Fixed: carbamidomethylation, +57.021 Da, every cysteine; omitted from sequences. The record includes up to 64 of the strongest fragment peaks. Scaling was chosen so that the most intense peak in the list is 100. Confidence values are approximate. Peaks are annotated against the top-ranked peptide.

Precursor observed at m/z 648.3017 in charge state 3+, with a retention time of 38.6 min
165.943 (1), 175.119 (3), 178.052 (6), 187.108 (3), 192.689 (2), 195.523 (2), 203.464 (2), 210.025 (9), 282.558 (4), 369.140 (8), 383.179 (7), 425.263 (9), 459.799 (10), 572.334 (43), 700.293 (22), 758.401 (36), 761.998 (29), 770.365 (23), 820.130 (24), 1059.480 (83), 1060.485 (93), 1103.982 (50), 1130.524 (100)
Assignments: 175.119 y1 +R | 425.263 y3 +HI | 572.334 y4 +F | 758.401 y6 +AD | 1059.480 y9 +GED | 1130.524 y10 +A | 700.293 b6 | 770.365 y14-18(2+) | 369.140 b3-17 | 1060.485 y9 isotope
Interpretation: QEQADQIAGEDADFHIR
ID confidence: highly likely
Modified residues: none
Monoisotopic mass: 1941.8817 Da
Mass error: +0.8 ppm
Cleavages seen: 7 of 16
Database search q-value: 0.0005
Protein match: Catalase (katA, A0AAI8ZGQ4)
Location: 226-242
Protein's organism: Clavibacter nebraskensis
Measured neutral mass: 1941.883 Da
Order not fixed by the main ion series: Q1-Q6, G9-D11, A12-D13, H15-I16

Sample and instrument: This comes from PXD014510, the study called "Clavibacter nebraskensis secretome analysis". Material from Clavibacter nebraskensis NCPPB 2581 was analysed. Sample conditions: material: bacterial secretome; strain: DOAB232 (weakly aggressive); medium: tomato xylem sap (non-host). The peptides result from digestion with trypsin. Instrument | Q Exactive.